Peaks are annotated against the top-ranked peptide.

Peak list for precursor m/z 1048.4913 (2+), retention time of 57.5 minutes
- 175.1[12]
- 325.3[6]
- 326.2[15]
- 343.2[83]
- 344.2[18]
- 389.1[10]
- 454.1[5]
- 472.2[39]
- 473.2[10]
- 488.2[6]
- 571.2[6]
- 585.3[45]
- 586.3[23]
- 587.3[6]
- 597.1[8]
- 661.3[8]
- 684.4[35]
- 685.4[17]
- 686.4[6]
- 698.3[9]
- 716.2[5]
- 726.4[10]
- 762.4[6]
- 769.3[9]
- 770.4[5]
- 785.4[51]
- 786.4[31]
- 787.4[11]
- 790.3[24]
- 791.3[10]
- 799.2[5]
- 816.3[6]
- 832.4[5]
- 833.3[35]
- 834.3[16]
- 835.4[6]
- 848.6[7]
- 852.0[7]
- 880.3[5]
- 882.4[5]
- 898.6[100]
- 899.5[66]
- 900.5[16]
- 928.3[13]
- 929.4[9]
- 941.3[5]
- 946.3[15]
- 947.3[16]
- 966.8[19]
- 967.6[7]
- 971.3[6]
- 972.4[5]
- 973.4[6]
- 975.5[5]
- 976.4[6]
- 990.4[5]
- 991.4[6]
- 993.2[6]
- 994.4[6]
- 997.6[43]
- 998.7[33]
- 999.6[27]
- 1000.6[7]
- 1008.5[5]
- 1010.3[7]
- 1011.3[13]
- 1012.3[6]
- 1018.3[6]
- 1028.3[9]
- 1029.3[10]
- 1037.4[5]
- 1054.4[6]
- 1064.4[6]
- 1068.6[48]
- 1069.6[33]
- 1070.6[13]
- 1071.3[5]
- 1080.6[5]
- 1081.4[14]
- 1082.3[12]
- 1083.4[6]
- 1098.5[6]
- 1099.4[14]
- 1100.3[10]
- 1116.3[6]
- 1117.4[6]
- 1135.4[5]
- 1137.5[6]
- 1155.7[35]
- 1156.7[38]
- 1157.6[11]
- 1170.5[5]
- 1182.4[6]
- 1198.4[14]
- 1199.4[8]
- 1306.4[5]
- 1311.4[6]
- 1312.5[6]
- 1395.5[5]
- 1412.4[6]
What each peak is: 175.1 (y1), 326.2 (y3-NH3), 343.2 (y3), 454.1 (y4-H2O), 472.2 (y4), 473.2 (y4 iso1), 488.2 (b5-NH3), 585.3 (y5), 586.3 (y5 iso1), 661.3 (b6), 684.4 (y6), 685.4 (y6 iso1), 762.4 (a7), 785.4 (y7), 786.4 (y7 iso1), 790.3 (b7), 791.3 (b7 iso1), 898.6 (y8), 899.5 (y8 iso1), 941.3 (b8), 991.4 (y18 2+), 997.6 (y9), 998.7 (y9 iso1), 1010.3 (b9-H2O), 1011.3 (b9-NH3), 1012.3 (b9-NH3 iso1), 1028.3 (b9), 1068.6 (y10), 1069.6 (y10 iso1), 1071.3 (a10), 1081.4 (b10-H2O), 1099.4 (b10), 1100.3 (b10 iso1), 1155.7 (y11), 1198.4 (b11), 1199.4 (b11 iso1), 1311.4 (b12), 1395.5 (b13-NH3), 1412.4 (b13)
Top hit: NDAGM(ox)REC(triox)SAVLTVLEPAR
Est. probability: 90%
Chemical formula: C83H142N26O33S2 | Precursor error: +0.3 ppm | Organism: Homo sapiens | Order taken from the database: D2-R6, P17-A18

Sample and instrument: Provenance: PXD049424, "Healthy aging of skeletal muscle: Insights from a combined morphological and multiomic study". Organism of origin: Homo sapiens. Conditions of this sample: material: skeletal muscle biopsy; clinical group: healthy (no neuromuscular disorder); extract: whole tissue protein lysate, tryptic digest. Proteins were cut into peptides with trypsin. Note that the data were acquired on Orbitrap Fusion Lumos with HCD fragmentation. The fragment scans are low resolution (about ±0.5 m/z).